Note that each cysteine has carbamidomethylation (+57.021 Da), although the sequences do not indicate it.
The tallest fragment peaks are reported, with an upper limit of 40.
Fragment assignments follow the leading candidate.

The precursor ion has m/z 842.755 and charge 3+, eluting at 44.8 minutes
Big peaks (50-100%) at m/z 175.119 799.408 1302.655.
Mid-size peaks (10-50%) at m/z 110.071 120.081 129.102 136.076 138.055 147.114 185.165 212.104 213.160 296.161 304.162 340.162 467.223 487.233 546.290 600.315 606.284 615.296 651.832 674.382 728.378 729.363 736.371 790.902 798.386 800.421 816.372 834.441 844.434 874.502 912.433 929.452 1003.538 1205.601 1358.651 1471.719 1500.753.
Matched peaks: 175.12 is y1, 304.16 is y2, 546.29 is y4, 674.38 is y5, 874.50 is y7, 1003.54 is y8, 1205.60 is y10, 1302.66 is y11, 651.83 is y11++, 1500.75 is y13, 799.41 is y14++, 600.32 is b5, 728.38 is b6, 929.45 is b8, 790.90 is y14-NH3++, 798.39 is b7-NH3, 212.10 is int(PN), 296.16 is int(PPT), 340.16 is int(PNQ), 487.23 is int(PNQF), 120.08 is imm. F
Sequence: IPNQFQSNPPTPSDESIKIEER (0.99)
Mods: none
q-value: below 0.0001
Measured neutral mass: 2525.243 Da
Residues the ladder does not order: I1-F5, S7-N8, P10-T11, S13-D14, S16-I17, I19-E20

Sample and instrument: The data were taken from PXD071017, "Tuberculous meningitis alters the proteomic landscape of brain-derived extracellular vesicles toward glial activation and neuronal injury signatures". Source species: Oryctolagus cuniculus. Conditions of this sample: material: brain-derived extracellular vesicles. Proteolytic enzyme: trypsin. Which instrument? Orbitrap Exploris 240.